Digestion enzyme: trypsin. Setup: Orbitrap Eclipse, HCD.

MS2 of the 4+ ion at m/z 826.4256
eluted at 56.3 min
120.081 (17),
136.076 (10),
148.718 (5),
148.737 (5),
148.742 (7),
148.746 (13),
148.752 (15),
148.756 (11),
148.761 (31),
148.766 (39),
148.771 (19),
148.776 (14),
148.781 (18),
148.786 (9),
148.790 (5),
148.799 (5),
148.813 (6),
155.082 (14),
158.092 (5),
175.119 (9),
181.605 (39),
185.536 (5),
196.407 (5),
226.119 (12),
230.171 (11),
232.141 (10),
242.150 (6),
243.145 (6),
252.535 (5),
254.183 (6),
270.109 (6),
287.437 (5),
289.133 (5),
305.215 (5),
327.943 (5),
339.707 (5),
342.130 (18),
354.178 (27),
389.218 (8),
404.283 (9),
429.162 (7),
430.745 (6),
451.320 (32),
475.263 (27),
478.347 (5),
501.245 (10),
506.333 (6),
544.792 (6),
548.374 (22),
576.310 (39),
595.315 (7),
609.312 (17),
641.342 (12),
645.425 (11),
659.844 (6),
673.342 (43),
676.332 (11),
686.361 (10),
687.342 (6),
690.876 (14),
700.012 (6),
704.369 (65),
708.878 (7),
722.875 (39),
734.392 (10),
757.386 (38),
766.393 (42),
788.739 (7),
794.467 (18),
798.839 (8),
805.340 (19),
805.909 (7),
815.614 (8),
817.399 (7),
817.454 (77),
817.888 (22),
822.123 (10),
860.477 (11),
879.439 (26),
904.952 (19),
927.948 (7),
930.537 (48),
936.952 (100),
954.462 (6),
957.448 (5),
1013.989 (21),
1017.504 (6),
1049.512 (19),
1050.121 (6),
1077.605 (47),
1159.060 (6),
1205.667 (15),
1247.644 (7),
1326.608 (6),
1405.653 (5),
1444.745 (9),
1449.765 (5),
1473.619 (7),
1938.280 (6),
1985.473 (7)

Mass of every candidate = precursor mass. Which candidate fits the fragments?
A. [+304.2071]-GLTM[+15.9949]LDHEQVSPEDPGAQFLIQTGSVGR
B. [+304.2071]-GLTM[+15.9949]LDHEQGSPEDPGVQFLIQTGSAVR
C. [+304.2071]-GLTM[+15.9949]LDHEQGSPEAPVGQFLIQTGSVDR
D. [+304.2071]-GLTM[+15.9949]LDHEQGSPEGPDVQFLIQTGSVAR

Answer: A, [+304.2071]-GLTM[+15.9949]LDHEQVSPEDPGAQFLIQTGSVGR.

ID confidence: very high
Matched peaks: 120.081 is immonium F, 155.082 is int(PG), 158.092 is y1-NH3, 175.119 is y1, 226.119 is int(PGA), 232.141 is y2, 242.150 is int(IQ), 270.109 is int(DPG), 305.215 is whole tag, 342.130 is int(PED), 354.178 is int(PGAQ), 389.218 is int(QFL), 429.162 is int(SPED), 475.263 is y5, 501.245 is int(PGAQF), 544.792 is b7^2+, 548.374 is a3, 576.310 is y6, 609.312 is b8^2+, 673.342 is b9^2+, 686.361 is y7-H2O, 687.342 is y7-NH3, 704.369 is y7, 722.875 is b10^2+, 757.386 is b11-H2O^2+, 766.393 is b11^2+, 805.909 is b12-H2O^2+, 817.454 is y8, 879.439 is b13^2+, 927.948 is b14-H2O^2+, 930.537 is y9, 936.952 is b14^2+, 1013.989 is b16^2+, 1049.512 is b17^2+, 1077.605 is y10, 1205.667 is y11, 1444.745 is b10